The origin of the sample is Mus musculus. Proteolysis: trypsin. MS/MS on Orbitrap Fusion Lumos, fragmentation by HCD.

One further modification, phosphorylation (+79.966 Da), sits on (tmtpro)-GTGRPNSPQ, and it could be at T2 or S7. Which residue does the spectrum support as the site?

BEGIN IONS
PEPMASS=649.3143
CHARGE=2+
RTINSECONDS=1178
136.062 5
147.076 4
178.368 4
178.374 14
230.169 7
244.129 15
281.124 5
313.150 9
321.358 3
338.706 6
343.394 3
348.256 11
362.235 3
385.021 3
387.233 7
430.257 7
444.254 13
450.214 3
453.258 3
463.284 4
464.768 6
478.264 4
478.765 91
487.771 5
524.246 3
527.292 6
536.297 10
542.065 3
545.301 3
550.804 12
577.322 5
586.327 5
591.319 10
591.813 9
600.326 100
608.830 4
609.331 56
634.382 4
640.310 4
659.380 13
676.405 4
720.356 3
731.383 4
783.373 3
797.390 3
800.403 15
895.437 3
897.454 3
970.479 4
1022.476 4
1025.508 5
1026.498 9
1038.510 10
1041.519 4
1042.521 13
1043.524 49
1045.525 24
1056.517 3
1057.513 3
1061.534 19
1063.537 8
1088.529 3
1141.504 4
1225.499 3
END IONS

S7 bears the modification, and the peptide is (tmtpro)-GTGRPNS(ph)PQ. The observation of b4++ at 338.706, b5++ at 387.233 and b6++ at 444.254 is consistent with S7 and inconsistent with T2.

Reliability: almost certain
Fragment matches: prec-H3PO4++ = 600.326, b7-H3PO4++ = 478.765, y2 = 244.129, b6++ = 444.254, b4-NH3 = 659.380, y3-H3PO4 = 313.150, b5++ = 387.233, b4++ = 338.706, b8-H3PO4++ = 527.292, b4 = 676.405, y1 = 147.076, prec-H2O++ = 640.310, b2 = 463.284, y5-H3PO4 = 524.246, b1 = 362.235